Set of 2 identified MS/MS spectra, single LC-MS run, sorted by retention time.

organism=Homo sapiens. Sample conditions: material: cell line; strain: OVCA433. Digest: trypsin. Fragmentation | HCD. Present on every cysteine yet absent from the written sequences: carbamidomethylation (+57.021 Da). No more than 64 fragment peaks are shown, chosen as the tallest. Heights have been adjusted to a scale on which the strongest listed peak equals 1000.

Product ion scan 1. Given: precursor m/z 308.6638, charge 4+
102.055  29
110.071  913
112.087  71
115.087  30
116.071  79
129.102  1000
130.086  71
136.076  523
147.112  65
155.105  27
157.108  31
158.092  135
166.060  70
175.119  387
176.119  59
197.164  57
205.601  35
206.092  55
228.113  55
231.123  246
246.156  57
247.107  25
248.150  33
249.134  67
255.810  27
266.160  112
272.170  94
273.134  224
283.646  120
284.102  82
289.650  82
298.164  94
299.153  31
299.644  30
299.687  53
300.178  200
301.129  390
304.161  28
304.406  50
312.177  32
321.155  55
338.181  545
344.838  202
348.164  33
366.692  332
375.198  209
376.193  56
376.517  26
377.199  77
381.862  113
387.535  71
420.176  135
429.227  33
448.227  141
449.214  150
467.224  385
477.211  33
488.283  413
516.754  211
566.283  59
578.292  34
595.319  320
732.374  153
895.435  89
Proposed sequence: AKHYHKEYR, 0.99
Explained intensity: 61% | Measured neutral mass: 1230.626 Da
Assignments: 110.071 = imm. H, 338.181 = y2, 136.076 = imm. Y, 301.129 = int. HY, 175.119 = y1, 467.224 = y3, 366.692 = y5++, 595.319 = y4, 273.134 = int. HY-CO, 516.754 = y7++, 344.838 = y7+++, 732.374 = y5, 449.214 = y3-H2O, 448.227 = y6++, 158.092 = y1-NH3, 266.160 = int. KH, 298.164 = y4++, 895.435 = y6, 289.650 = y4-NH3++, 387.535 = y8+++, 112.087 = imm. R-NH3, 566.283 = int. KHYH, 321.155 = y2-NH3, 304.406 = precursor-NH3++++, 578.292 = y4-NH3, 429.227 = int. KHY, 299.153 = y6+++, 157.108 = y1-H2O, 102.055 = imm. E, 304.161 = precursor-H2O++++, 255.810 = b6+++

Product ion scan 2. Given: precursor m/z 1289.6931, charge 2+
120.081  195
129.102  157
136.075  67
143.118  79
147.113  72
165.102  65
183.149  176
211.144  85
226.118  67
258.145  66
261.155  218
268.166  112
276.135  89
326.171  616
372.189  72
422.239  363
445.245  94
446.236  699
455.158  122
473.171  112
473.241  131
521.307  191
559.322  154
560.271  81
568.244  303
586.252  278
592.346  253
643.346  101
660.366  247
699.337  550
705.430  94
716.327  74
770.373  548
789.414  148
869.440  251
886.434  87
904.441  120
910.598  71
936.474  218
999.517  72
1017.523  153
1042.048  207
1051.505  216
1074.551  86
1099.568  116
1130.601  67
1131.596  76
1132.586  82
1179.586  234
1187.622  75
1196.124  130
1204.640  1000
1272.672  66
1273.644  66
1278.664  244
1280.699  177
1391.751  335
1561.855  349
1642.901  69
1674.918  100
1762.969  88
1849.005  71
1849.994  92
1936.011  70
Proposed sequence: GIPLDFSSSLGIIVKDFETIGQNK, 0.99
Explained intensity: 62% | Measured neutral mass: 2577.372 Da
Assignments: 1204.640 = y22++, 446.236 = y4, 326.171 = int. PLD, 1561.855 = y14, 1391.751 = y12, 660.366 = y6, 1278.664 = y11, 1179.586 = y10, 261.155 = y2, 936.474 = y8, 1051.505 = y9, 1042.048 = y19++, 120.081 = imm. F, 183.149 = int. IP-CO, 129.102 = y1-H2O, 559.322 = y5, 1017.523 = b10, 789.414 = y7, 473.241 = int. PLDF, 1196.124 = y22-NH3++, 904.441 = b9, 1099.568 = y20++, 268.166 = b3, 643.346 = b6, 1849.994 = y17 13C, 886.434 = b9-H2O, 1074.551 = b11, 211.144 = int. IP, 560.271 = int. PLDFS, 143.118 = a2, 1187.622 = b12, 147.113 = y1, 372.189 = y3-NH3, 999.517 = b10-H2O, 1849.005 = y17, 1642.901 = b16, 258.145 = int. SLG